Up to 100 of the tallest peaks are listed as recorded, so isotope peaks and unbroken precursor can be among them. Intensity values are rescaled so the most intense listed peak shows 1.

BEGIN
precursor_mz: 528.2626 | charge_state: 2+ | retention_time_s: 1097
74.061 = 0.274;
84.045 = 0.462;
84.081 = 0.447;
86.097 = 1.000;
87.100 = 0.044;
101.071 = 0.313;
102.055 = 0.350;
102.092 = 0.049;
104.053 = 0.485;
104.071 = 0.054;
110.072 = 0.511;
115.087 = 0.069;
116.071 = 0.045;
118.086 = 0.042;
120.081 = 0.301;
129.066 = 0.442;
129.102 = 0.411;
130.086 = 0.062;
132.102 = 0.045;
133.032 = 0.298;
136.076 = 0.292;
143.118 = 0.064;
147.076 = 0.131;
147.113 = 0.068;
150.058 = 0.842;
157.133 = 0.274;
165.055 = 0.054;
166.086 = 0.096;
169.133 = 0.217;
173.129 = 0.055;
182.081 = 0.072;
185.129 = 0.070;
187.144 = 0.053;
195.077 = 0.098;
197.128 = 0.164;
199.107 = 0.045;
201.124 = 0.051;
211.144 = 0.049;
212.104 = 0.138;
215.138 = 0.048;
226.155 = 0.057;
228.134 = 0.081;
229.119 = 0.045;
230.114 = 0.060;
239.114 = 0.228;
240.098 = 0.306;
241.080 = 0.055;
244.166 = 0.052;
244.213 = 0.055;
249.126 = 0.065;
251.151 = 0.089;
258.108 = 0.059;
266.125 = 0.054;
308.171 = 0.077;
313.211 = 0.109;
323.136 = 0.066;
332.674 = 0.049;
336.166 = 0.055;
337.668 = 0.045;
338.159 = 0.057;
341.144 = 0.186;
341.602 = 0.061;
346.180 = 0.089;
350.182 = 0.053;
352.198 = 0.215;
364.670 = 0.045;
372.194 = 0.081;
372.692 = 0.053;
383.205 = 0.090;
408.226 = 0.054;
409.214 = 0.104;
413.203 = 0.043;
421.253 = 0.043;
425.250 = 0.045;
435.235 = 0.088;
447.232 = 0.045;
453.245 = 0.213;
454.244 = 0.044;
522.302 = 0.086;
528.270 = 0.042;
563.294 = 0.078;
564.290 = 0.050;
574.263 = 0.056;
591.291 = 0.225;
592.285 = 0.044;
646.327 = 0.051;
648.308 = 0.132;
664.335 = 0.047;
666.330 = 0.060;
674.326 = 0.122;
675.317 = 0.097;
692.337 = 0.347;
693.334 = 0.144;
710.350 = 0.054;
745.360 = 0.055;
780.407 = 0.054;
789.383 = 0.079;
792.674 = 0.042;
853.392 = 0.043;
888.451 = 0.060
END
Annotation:
- y1 +M, 150.058
- y2 +V, 249.126
- y3 +P, 346.180
- y4 +T, 447.232
- b2 +EQ, 258.108
- b6, 710.350
- y7-18, 780.407
- b2-18, 240.098
- b2-17, 241.080
- b3-18, 341.144
- b5-18, 591.291
- b6-18, 692.337
- b7-18, 789.383
- b8-18, 888.451
- a1, 102.055
- a2, 230.114
- int(HTP), 336.166
- int(TLH), 352.198
- int(HTPV), 435.235
- int(TLHT), 453.245
- immonium T, 74.061
- immonium E-18, 84.045
- immonium L/I, 86.097
- immonium Q, 101.071
- immonium M, 104.053
- immonium H, 110.072
- immonium L/I iso1, 87.100
- b6-18 iso1, 693.334
Match: EQTLHTPVM (confidence 0.99)
Modified residues: none | Precursor mass error: -1.0 ppm | Share of listed intensity explained: 49% | Cleavages seen: 5 of 8 | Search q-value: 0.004 | Protein's organism: Homo sapiens

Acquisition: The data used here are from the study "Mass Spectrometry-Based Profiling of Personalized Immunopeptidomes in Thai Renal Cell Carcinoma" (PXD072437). The sample was obtained from Homo sapiens. Conditions of this sample: material: kidney tumour tissue; clinical group: renal cell carcinoma; extract: HLA class I immunopeptides (W6/32 immunoprecipitation); fraction: 2. The analysis was done without digesting the sample with a protease. Measurements were performed with Q Exactive HF as the instrument.